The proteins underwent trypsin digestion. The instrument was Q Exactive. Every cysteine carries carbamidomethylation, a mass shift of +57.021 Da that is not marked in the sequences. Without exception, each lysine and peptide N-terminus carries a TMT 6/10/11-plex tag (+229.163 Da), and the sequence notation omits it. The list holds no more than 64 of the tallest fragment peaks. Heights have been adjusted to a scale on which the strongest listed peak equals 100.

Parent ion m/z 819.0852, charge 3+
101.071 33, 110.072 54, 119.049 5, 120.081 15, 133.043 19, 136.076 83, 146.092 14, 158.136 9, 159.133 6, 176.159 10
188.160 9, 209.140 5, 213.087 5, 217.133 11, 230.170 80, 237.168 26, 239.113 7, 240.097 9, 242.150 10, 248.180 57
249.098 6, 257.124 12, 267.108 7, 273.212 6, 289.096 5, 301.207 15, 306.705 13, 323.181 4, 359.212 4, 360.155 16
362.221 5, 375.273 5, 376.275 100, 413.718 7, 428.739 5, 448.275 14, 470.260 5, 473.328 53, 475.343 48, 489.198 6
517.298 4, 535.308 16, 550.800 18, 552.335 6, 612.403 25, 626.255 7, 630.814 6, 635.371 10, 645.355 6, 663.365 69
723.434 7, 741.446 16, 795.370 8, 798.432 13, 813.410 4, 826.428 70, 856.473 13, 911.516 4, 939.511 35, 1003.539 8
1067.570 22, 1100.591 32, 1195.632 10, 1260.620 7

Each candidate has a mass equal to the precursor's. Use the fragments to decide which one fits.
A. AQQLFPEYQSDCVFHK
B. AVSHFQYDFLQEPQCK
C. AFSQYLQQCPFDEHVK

C: AFSQYLQQCPFDEHVK.

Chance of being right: 99%
Assigned peaks: {"immonium Q": 101.071, "immonium H": 110.072, "immonium F": 120.081, "immonium C(cam)": 133.043, "immonium Y": 136.076, "cleaved tag": 230.170, "internal-EH-CO": 239.113, "internal-LQ": 242.150, "internal-EH-H2O": 249.098, "internal-QQ": 257.124, "internal-EH": 267.108, "a(1)": 273.212, "internal-QC": 289.096, "b(1)": 301.207, "y(3)²⁺": 306.705, "internal-PFD": 360.155, "y(4)-H2O²⁺": 362.221, "y(1)": 376.275, "y(5)²⁺": 428.739, "b(2)": 448.275, "y(2)": 475.343, "internal-PFDE": 489.198, "b(3)-H2O": 517.298, "b(3)": 535.308, "y(7)²⁺": 550.800, "y(3)": 612.403, "internal-PFDEH": 626.255, "y(8)²⁺": 630.814, "a(4)": 635.371, "b(4)-H2O": 645.355, "b(4)": 663.365, "y(4)-H2O": 723.434, "y(4)": 741.446, "a(5)": 798.432, "precursor-NH3³⁺": 813.410, "b(5)": 826.428, "y(5)": 856.473, "a(6)": 911.516, "b(6)": 939.511, "y(6)": 1003.539, "b(7)": 1067.570, "y(7)": 1100.591, "b(8)": 1195.632, "y(8)": 1260.620}